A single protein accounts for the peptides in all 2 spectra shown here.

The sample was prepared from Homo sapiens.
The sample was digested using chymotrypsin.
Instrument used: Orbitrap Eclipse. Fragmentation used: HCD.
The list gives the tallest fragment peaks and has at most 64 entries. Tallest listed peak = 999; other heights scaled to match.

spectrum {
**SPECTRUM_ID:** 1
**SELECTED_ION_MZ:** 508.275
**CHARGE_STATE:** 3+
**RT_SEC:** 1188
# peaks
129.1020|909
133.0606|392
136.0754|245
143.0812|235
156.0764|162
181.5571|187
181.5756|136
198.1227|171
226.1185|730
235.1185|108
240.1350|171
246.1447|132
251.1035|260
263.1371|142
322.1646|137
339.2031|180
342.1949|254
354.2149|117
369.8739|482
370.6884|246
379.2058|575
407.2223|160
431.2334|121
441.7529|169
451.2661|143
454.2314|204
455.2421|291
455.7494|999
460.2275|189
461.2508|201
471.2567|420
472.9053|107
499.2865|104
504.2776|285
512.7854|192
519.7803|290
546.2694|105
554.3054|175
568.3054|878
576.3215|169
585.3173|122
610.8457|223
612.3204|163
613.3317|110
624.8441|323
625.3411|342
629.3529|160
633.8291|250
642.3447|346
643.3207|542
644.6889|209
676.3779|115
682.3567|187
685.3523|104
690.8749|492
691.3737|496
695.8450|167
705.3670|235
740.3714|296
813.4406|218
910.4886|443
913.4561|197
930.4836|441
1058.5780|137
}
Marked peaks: 691.37: y12++ iso1 | 690.87: y12++ | 930.48: y8+ | 471.26: y4+ | 133.06: y1+ | 642.34: y11++ | 633.83: y11-NH3++ | 705.37: y6+ | 143.08: b2+ | 454.23: y4-NH3+ | 913.46: y8-NH3+ | 460.23: internal-PQPH | 682.36: y12-NH3++ | 339.20: internal-PQL | 240.14: b3+ | 576.32: b6-NH3+ | 451.27: internal-PPQK | 1058.58: y9+ | 246.14: y2+ | 585.32: y10-NH3++ | 354.21: internal-PQK | 676.38: internal-PPQKPQ
Interpretation: AAPPQKPQPHPQLN
Estimated confidence: very high
Other candidates: nothing close

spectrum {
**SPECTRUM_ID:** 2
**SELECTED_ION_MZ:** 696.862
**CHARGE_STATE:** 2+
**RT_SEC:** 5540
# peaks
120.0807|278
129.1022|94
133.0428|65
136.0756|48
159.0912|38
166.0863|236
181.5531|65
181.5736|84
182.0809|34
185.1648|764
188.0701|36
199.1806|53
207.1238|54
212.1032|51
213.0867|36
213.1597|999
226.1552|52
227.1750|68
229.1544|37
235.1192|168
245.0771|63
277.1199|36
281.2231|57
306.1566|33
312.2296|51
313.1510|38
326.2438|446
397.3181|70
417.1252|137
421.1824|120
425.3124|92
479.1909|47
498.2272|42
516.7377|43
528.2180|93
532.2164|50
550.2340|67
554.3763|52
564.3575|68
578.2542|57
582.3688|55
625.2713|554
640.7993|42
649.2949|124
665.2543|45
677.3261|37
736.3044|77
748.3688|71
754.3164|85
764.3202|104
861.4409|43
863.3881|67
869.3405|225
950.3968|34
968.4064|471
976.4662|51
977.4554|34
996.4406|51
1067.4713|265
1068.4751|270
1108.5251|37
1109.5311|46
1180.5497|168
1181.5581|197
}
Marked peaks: 213.16: b2+ | 185.16: a2+ | 625.27: y5+ | 968.41: y8+ | 326.24: b3+ | 1068.48: y9+ iso1 | 1067.47: y9+ | 869.34: y7+ | 1181.56: y10+ iso1 | 1180.55: y10+ | 235.12: internal-PH | 421.18: internal-PHAD | 528.22: y4+ | 425.31: b4+ | 754.32: y6+ | 736.30: y6-H2O+ | 397.32: a4+ | 227.18: internal-LL | 245.08: internal-DE | 207.12: internal-PH-CO | 199.18: internal-LL-CO | 312.23: internal-LVV | 479.19: internal-DEPH | 159.09: W immonium | 950.40: y8-H2O+ | 306.16: internal-PHA
Interpretation: VLLVVDEPHADW
Estimated confidence: very high
Other candidates: nothing close

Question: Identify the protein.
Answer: Synapsin-2 (SYN2, Q92777).

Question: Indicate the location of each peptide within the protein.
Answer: VLLVVDEPHADW (115-126), AAPPQKPQPHPQLN (525-538).

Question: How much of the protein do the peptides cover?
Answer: Coverage by residue: 26 of 582 (4%).